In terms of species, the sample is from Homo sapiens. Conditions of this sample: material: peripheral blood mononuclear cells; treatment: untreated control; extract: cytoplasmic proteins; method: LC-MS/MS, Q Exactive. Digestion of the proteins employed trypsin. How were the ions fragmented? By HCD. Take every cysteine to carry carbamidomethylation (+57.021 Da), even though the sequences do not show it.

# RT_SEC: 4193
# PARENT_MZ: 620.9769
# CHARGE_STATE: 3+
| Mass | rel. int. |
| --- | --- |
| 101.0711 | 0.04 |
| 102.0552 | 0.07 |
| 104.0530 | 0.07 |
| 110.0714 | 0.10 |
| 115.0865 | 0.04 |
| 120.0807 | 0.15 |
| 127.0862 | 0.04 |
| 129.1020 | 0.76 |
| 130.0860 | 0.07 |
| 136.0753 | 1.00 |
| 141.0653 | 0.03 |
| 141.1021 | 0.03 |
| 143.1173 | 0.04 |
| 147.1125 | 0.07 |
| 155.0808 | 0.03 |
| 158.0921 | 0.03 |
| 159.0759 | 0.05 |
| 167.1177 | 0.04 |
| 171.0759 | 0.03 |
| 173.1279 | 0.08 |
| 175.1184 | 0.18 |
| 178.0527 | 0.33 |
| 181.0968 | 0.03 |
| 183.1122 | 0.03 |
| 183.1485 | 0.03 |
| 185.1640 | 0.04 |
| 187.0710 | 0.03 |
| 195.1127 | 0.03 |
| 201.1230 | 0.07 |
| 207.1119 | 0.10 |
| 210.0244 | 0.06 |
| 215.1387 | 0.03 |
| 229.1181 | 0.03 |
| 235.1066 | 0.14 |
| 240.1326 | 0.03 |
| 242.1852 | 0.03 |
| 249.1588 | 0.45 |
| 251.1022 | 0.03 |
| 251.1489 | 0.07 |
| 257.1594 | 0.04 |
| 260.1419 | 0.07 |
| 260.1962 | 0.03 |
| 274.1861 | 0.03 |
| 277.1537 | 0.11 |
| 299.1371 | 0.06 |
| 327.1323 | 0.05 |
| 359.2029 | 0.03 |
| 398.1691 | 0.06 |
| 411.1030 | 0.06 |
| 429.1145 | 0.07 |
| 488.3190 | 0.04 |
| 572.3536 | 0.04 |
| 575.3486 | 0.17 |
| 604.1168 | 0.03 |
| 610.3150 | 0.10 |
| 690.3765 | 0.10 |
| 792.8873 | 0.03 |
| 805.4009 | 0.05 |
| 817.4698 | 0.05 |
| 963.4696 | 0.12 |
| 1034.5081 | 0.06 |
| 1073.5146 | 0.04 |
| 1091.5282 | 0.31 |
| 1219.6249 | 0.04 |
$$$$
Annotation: 175.1184 -> y1 +R; 274.1861 -> y2 +V; 488.3190 -> y4 +TL; 575.3486 -> y5 +S; 690.3765 -> y6 +D; 805.4009 -> y7 +D; 963.4696 -> y9 +GT; 1034.5081 -> y10 +A; 1091.5282 -> y11 +G; 1219.6249 -> y12 +K; 610.3150 -> y12^2+; 792.8873 -> y15^2+ +YAM; 277.1537 -> b2 +LY; 158.0921 -> y1-NH3; 257.1594 -> y2-NH3; 1073.5146 -> y11-H2O; 249.1588 -> a2; 141.0653 -> int(GT-H2O); 159.0759 -> int(GT); 207.1119 -> int(YA-CO); 215.1387 -> int(TL); 235.1066 -> int(YA); 260.1419 -> int(MK); 299.1371 -> int(YY-CO); 327.1323 -> int(YY); 398.1691 -> int(YYA); 104.0530 -> Imm-M; 136.0753 -> Imm-Y
ID: LYYAMKGAGTDDSTLVR
Confidence: 0.99
Modifications: none
Precursor mass error: +0.1 ppm
Matched intensity: 57%
Protein match: Annexin A7 (ANXA7, P20073)
Location: 425-441
Protein's organism: Homo sapiens
Stretches of unproven order: L1-Y2, Y3-M5, G9-T10, T14-L15